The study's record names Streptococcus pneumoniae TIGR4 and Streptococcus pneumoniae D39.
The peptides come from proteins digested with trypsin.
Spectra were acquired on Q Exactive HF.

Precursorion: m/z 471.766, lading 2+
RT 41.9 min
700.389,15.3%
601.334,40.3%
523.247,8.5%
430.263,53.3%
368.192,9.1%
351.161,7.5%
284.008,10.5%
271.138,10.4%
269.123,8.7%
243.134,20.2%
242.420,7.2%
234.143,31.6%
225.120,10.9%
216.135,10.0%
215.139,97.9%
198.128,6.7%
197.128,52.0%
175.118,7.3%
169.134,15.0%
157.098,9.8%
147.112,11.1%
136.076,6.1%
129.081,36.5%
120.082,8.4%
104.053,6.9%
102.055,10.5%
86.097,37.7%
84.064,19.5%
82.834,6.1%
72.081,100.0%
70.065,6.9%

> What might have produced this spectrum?
#1 EIVGNPVSK (high, 99%)

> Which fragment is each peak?
ion	m/z
immonium V	72.081
a2	215.139
y4	430.263
int(PV)	197.128
y6	601.334
immonium L/I	86.097
y2	234.143
b2	243.134
y7	700.389
int(PV-CO)	169.134
y1	147.112
b2-H2O	225.120
a1	102.055
int(VGN)	271.138
y2-H2O	216.135
int(VG)	157.098
int(VGNP)	368.192
int(GNP)	269.123
immonium P	70.065